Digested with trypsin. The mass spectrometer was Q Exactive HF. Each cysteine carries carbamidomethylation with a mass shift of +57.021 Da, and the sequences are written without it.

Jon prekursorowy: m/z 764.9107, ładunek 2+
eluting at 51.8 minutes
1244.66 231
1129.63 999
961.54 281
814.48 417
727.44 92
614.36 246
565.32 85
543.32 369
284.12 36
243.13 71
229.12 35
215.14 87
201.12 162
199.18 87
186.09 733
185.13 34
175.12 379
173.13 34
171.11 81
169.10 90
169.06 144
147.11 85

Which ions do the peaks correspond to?
169.06 b2-NH3 | 169.10 int PA | 171.11 int VA | 173.13 int SL-CO | 175.12 y1 | 185.13 int LA | 186.09 b2 | 201.12 int SL | 284.12 int DPA | 543.32 y5 | 565.32 y11²⁺ | 614.36 y6 | 727.44 y7 | 814.48 y8 | 961.54 y9 | 1129.63 y11 | 1244.66 y12

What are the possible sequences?
GQVDPAFSLAPVATR (confidence 99%)

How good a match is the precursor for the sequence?
m/z (calc) = 764.9095; error = +1.5 ppm.